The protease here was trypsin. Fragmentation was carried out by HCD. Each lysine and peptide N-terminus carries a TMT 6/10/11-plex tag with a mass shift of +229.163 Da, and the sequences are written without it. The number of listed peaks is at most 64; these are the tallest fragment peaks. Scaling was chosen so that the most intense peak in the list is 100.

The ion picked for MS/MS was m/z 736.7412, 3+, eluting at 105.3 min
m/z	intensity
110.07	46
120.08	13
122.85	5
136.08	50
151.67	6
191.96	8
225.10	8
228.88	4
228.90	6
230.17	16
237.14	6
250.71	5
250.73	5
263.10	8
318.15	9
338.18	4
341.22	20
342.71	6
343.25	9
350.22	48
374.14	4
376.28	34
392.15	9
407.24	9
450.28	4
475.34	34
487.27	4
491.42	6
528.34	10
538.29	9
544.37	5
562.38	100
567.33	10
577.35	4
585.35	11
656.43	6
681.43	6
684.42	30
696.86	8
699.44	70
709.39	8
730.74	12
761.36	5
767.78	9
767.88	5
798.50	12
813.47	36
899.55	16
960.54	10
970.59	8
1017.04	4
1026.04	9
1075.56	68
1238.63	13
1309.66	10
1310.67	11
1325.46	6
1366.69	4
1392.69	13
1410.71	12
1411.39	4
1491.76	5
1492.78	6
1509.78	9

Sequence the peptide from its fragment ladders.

The precursor ion at m/z 736.7412 carries charge 3+, so its neutral mass is 2207.202 Da.

The y series is read from the C-terminus and starts from water plus a proton (19.018):
y1 376.28: +357.26 = K(+229.16)
y2 475.34: +99.06 = V
y3 562.38: +87.04 = S
y4 699.44: +137.06 = H
y5 798.50: +99.06 = V
y6 899.55: +101.05 = T
y7 970.59: +71.04 = A
Between the last y ion and the whole peptide (MH+): 1237.62 = an unresolved gap

The b ladder begins at 1.007 (a proton) and is read from the N-terminus:
b1 343.25: +342.24 = L/I with the terminal +229.16
b3 528.34: +185.09 = a mass that would fit A + N, or G + Q
b4 585.35: +57.01 = G
b5 684.42: +99.07 = V
b6 813.47: +129.05 = E
b7 960.54: +147.07 = F
b8 1075.56: +115.02 = D
b9 1238.63: +163.07 = Y
b10 1309.66: +71.03 = A
b11 1410.71: +101.05 = T
b12 1509.78: +99.07 = V

These singly charged ions give only part of the sequence: L(185.09 Da)GVEFDYATVHSVK. Leu and Ile weigh the same, so both are written L.

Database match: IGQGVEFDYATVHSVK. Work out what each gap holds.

The gap of 185.09 is GQ, calculated 185.080.
Calculated mass 2207.199 Da; observed 2207.202 Da.

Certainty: 99%
Assigned peaks: 110.07 = H immonium, 120.08 = F immonium, 136.08 = Y immonium, 225.10 = internal HS, 230.17 = intact tag, 237.14 = internal VH, 263.10 = internal FD, 338.18 = internal TVH, 341.22 = y4-H2O²⁺, 343.25 = b1, 350.22 = y4²⁺, 374.14 = internal EFD-H2O, 376.28 = y1, 392.15 = internal EFD, 450.28 = y6²⁺, 475.34 = y2, 528.34 = b3, 544.37 = y3-H2O, 562.38 = y3, 567.33 = y8²⁺, 585.35 = b4, 656.43 = a5, 681.43 = y4-H2O, 684.42 = b5, 699.44 = y4, 730.74 = p-H2O³⁺, 798.50 = y5, 813.47 = b6, 899.55 = y6, 960.54 = b7, 970.59 = y7, 1075.56 = b8, 1238.63 = b9, 1309.66 = b10, 1310.67 = b10 isotope, 1410.71 = b11, 1491.76 = b12-H2O, 1509.78 = b12